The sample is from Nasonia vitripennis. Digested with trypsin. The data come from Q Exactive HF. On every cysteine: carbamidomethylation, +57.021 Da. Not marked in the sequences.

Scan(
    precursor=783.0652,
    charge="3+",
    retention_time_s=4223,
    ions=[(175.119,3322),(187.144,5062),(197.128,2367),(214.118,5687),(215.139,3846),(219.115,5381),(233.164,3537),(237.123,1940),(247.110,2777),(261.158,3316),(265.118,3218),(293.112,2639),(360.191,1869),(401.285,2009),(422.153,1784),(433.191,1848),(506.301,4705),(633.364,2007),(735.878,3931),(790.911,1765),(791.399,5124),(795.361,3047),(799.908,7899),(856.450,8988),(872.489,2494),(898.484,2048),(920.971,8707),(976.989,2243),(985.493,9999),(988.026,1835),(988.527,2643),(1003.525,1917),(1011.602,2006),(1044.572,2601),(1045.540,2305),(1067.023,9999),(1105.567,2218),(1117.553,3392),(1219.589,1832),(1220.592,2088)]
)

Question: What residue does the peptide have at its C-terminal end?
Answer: Arginine (R)

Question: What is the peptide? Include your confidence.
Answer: LTYEEIQNETDIPERDLIR
Probability correct: 0.99

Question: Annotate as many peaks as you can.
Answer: y16²⁺ (985.493), y17²⁺ (1067.023), y14²⁺ (856.450), y15²⁺ (920.971), y13²⁺ (799.908), y13-NH3²⁺ (791.399), a2 (187.144), y8²⁺ (506.301), y12²⁺ (735.878), b2 (215.139), y18²⁺ (1117.553), y1 (175.119), int(TY) (265.118), int(YE) (293.112), b2-H2O (197.128), y3 (401.285), int(TY-CO) (237.123), b3-H2O (360.191), int(YEE) (422.153)

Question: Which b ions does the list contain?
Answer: b2.

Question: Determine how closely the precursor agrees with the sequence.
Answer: Theoretical m/z = 783.0640, thus error = +1.5 ppm.

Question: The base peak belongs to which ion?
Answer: At m/z 985.493 the ion is y16²⁺, which denotes the last 16 residues (EEIQNETDIPERDLIR), charge 2+.

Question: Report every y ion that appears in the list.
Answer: y1, y3, y8, y12, y13, y14, y15, y16, y17 and y18.